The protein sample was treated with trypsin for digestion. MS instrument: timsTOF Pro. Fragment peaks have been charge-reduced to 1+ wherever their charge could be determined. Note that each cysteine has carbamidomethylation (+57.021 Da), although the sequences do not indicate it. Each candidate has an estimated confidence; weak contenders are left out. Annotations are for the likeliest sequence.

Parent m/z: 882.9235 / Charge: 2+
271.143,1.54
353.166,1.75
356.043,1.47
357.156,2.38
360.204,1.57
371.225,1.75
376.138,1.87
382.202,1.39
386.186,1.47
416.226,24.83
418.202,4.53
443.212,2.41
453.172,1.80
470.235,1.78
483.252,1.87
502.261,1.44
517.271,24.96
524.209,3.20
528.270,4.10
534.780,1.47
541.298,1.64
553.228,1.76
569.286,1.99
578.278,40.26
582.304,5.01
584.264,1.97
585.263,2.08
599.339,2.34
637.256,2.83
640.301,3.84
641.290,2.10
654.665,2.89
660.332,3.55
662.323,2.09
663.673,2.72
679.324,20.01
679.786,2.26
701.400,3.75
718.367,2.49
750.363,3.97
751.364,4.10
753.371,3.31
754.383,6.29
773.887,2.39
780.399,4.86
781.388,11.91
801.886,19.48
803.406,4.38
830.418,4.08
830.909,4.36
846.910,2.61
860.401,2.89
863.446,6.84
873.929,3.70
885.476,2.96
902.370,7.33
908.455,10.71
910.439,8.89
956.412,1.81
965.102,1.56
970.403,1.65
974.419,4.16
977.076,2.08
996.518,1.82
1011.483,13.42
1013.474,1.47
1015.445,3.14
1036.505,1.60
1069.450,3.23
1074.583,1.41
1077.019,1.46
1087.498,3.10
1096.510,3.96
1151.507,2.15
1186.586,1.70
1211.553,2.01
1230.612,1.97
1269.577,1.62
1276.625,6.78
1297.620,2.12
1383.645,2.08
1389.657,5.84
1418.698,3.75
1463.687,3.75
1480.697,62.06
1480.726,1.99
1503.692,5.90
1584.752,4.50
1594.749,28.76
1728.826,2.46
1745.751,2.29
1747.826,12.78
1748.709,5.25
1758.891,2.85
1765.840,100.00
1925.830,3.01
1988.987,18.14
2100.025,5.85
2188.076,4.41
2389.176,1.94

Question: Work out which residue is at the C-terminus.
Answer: Arginine (R)

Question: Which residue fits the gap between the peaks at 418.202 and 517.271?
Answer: Observed difference: 99.069. Matching residue: valine (V). Residue mass: 99.068.

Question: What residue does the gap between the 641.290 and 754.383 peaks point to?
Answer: The gap is 113.093, which matches leucine or isoleucine (L/I), residue mass 113.084.

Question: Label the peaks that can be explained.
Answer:
mz,ion
418.20,y3 +QDR
517.27,y4 +V
781.39,y6 +TY
910.44,y7 +E
1011.48,y8 +T
1383.65,y12
1480.70,y13 +P
1594.75,y14 +N
382.20,b4
641.29,b7 +SGN(+0.98)
754.38,b8 +L
662.32,y5-H2O
640.30,y11-NH3^2
1463.69,y13-NH3
873.93,parent-H2O^2

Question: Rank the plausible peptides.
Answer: VANPSGN(+0.98)LTETYVQDR
Confidence in the match: very likely, 90%

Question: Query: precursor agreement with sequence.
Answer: The calculated m/z comes out at 882.9236, for an error of -0.1 ppm.

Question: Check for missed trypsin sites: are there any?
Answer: Zero.

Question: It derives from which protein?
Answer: Filamin-A (FLNA, P21333), residues 1297 to 1312.

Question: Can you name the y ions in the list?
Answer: y3, y4, y6, y7, y8, y12, y13 and y14.